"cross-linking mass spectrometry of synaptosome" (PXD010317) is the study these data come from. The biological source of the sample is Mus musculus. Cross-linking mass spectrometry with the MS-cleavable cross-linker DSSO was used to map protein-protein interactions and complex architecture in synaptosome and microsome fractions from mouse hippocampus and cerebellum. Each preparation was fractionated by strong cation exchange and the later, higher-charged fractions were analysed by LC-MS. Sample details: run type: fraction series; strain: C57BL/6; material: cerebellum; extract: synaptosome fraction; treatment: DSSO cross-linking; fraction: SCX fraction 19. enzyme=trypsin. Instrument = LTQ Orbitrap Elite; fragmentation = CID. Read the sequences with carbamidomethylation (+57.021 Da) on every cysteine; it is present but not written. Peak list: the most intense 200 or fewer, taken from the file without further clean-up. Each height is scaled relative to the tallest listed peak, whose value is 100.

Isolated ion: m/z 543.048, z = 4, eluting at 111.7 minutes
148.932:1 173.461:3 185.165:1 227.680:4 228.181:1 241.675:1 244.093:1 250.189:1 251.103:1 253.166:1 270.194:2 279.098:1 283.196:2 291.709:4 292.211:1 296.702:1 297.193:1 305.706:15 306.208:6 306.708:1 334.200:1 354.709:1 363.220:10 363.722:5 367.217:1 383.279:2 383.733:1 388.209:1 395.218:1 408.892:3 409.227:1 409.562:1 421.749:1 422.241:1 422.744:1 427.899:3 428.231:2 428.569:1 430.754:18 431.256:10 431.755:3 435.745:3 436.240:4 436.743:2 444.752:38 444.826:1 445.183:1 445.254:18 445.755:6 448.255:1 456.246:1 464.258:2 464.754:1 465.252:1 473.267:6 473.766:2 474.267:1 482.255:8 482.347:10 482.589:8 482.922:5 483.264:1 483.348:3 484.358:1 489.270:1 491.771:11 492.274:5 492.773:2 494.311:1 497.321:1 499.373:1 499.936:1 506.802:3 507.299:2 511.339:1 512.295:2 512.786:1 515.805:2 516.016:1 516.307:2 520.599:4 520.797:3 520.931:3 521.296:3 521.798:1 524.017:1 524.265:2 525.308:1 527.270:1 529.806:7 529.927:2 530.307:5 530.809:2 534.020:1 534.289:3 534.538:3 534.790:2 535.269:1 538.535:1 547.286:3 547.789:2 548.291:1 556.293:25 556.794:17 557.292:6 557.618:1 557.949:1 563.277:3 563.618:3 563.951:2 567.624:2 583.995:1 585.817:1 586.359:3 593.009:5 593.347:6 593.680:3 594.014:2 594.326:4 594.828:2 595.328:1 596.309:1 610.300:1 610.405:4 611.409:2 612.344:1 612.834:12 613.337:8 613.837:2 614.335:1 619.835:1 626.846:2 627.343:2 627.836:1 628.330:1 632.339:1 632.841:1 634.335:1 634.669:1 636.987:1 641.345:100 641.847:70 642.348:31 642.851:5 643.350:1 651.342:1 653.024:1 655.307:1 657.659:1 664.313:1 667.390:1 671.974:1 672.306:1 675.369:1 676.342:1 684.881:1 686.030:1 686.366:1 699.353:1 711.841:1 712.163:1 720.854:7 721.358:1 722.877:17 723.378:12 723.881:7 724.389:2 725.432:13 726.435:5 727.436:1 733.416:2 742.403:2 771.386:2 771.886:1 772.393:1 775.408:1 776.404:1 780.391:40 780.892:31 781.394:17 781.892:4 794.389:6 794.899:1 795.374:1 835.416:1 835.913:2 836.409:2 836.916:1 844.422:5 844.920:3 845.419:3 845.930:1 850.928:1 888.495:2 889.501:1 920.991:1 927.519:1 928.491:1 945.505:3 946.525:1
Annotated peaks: y6 = 667.39 | y6 2+ = 334.20 | y7 2+ +V = 383.73 | y8 2+ +E = 448.26 | y9 2+ +S = 491.77 | y10 2+ +E = 556.29 | y11 2+ +L = 612.83 | y11 3+ = 408.89 | y12 2+ +G = 641.35 | y12 3+ = 427.90 | y13 2+ +Y = 722.88 | y13 3+ = 482.26 | y14 2+ +D = 780.39 | y14 3+ = 520.60 | y15 2+ +Q = 844.42 | y15 3+ = 563.28 | y16 3+ +V = 596.31 | y18 3+ +RL = 686.03 | b2 +IR = 270.19 | b3 +L = 383.28 | b4 +V = 482.35 | b4 2+ = 241.68 | b5 +Q = 610.41 | b5 2+ = 305.71 | b6 +D = 725.43 | b6 2+ = 363.22 | b7 +Y = 888.50 | b7 2+ = 444.75 | b8 2+ +G = 473.27 | b9 2+ +L = 529.81 | b10 2+ +E = 594.33 | b17 3+ = 651.34 | y10-H2O 2+ = 547.29 | y12-H2O 2+ = 632.34 | y14-H2O 2+ = 771.39 | y15-H2O 2+ = 835.42 | y15-NH3 2+ = 835.91 | b2-NH3 = 253.17 | b5-H2O 2+ = 296.70 | b5-NH3 2+ = 297.19 | b6-NH3 2+ = 354.71 | b7-H2O 2+ = 435.75 | b7-NH3 2+ = 436.24 | b8-NH3 = 928.49 | b8-H2O 2+ = 464.26 | b9-H2O 2+ = 520.80 | b9-NH3 2+ = 521.30 | b10-NH3 2+ = 585.82 | int QD = 244.09 | int DY-CO = 251.10 | int DY = 279.10 | int LVQD = 456.25 | int RLVQ = 497.32 | b5 2+ M+1 = 306.21 | b5 2+ M+2 = 306.71 | b6 2+ M+1 = 363.72 | y11 3+ M+1 = 409.23 | y11 3+ M+2 = 409.56 | y12 3+ M+1 = 428.23 | y12 3+ M+2 = 428.57 | b7-NH3 2+ M+1 = 436.74 | b7 2+ M+1 = 445.25 | b7 2+ M+2 = 445.76 | b8 2+ M+1 = 473.77 | b8 2+ M+2 = 474.27 | y13 3+ M+1 = 482.59 | y13 3+ M+2 = 482.92 | y9 2+ M+1 = 492.27 | y9 2+ M+2 = 492.77 | y14 3+ M+1 = 520.93 | b9-NH3 2+ M+1 = 521.80 | b9 2+ M+1 = 530.31 | b9 2+ M+2 = 530.81 | y10-H2O 2+ M+1 = 547.79 | y10-H2O 2+ M+2 = 548.29 | y10 2+ M+1 = 556.79 | y10 2+ M+2 = 557.29 | b10 2+ M+1 = 594.83 | b10 2+ M+2 = 595.33 | b5 M+1 = 611.41 | y11 2+ M+1 = 613.34 | y11 2+ M+2 = 613.84 | y11 2+ M+3 = 614.34 | y12-H2O 2+ M+1 = 632.84 | y12 2+ M+1 = 641.85 | y12 2+ M+2 = 642.35 | y12 2+ M+3 = 642.85 | y18 3+ M+1 = 686.37 | y13 2+ M+1 = 723.38 | y13 2+ M+2 = 723.88 | b6 M+1 = 726.44 | b6 M+2 = 727.44 | y14-H2O 2+ M+1 = 771.89 | y14-H2O 2+ M+2 = 772.39 | y14 2+ M+1 = 780.89 | y14 2+ M+2 = 781.39 | y14 2+ M+3 = 781.89 | y15-NH3 2+ M+1 = 836.41 | y15-NH3 2+ M+2 = 836.92 | y15 2+ M+1 = 844.92 | y15 2+ M+2 = 845.42 | b7 M+1 = 889.50
Candidate: IRLVQDYGLESEVAQHLAK 99%
Modified residues: none; Elemental formula: C96H157N27O30; Bond coverage: 14 of 18; Protein match: Glycerol-3-phosphate dehydrogenase, mitochondrial (Gpd2, Q64521); Location: 481-499; Organism: Mus musculus; Neutral mass: 2168.163 Da; Specificity: one end was not made by the enzyme; Order not fixed by the main ion series: A14-L17, A18-K19